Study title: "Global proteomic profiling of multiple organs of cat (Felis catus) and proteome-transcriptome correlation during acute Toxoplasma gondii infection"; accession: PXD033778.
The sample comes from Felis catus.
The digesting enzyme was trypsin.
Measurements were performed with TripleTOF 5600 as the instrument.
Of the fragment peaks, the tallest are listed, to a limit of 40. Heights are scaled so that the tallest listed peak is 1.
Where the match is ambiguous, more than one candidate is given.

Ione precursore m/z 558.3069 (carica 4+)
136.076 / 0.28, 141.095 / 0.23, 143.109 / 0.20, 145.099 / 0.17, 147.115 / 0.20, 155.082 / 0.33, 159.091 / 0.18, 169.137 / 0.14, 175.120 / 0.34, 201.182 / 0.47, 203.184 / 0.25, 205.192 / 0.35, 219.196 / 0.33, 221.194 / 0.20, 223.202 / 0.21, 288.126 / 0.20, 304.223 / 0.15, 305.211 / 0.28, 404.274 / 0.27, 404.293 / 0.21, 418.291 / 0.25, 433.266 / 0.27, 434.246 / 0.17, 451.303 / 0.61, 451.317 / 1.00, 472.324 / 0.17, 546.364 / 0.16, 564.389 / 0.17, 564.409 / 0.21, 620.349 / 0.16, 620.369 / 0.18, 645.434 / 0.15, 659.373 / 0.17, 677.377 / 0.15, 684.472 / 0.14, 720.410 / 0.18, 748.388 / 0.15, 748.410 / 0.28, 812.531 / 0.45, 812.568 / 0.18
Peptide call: [+304.2054]-VTNGAFTGEISPGMIK[+304.2054]
Chance of being right: 0.50
Close rivals: another sequence or form 0.50
Explained peaks: 451.317 is y1, 564.409 is y2, 404.274 is b1, 659.373 is b4-NH3, 305.211 is tag ion